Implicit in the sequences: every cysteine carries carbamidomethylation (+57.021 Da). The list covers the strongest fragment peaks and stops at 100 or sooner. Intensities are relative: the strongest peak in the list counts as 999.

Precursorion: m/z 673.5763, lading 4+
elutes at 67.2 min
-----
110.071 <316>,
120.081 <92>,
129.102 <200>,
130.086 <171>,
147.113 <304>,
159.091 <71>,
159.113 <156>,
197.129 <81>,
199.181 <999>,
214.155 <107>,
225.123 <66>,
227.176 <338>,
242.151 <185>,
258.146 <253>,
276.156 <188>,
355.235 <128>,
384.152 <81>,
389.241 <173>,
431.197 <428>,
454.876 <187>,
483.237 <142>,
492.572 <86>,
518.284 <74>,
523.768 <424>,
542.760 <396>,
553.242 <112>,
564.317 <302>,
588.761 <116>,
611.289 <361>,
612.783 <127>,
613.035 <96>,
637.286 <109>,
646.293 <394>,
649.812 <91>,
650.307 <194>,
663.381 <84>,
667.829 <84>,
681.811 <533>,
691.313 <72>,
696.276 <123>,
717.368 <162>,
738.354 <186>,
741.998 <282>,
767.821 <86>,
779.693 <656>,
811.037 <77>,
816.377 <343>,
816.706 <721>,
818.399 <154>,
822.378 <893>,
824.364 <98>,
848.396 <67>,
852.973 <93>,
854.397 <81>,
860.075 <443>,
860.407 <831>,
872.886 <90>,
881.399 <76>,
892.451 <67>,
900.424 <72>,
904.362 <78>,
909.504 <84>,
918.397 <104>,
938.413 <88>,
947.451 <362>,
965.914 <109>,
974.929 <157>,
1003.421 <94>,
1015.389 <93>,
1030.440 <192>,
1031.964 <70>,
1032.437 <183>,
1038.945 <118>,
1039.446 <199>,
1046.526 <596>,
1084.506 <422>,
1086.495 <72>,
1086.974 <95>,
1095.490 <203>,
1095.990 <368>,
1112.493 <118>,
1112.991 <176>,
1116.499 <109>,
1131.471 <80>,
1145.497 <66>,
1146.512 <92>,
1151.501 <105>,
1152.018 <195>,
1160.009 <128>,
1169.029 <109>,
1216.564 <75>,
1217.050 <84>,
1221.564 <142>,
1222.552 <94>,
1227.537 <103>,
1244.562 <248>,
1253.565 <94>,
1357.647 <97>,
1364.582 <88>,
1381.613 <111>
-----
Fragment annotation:
immonium H 110.071
y1-H2O 129.102
y1-NH3 130.086
y1 147.113
immonium W 159.091
a2 199.181
LQ-CO internal 214.155
b2 227.176
LQ internal 242.151
y2-H2O 258.146
y2 276.156
b3 355.235
y3 389.241
y4 518.284
y8^2+ 542.760
y9^2+ 611.289
y15^3+ 650.307
y10^2+ 667.829
y11^2+ 717.368
y17^3+ 741.998
y18^3+ 779.693
y6 818.399
y19^3+ 822.378
y20^3+ 860.075
y20^3+ isotope 860.407
y7 947.451
y8 1084.506
y17^2+ 1112.493
y17^2+ isotope 1112.991
y18^2+ 1169.029
y9 1221.564
b11 1357.647
Peptide: ILQLCDDREDVIHHENWELEK
Estimated confidence: confident, 99%
Close rivals: none close
Elemental formula: C116H179N33O39S
Theoretical neutral mass: 2690.2759 Da
Error: +0.1 ppm
Explained intensity: 47%
Backbone bonds with an ion: 15 of 20
Taxon: Toxoplasma gondii

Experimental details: The sample was sourced from Toxoplasma gondii ME49. Conditions of this sample: strain: ME49; extract: in-gel tryptic digest. Protease for the digest: trypsin. Acquisition was done on Orbitrap Eclipse.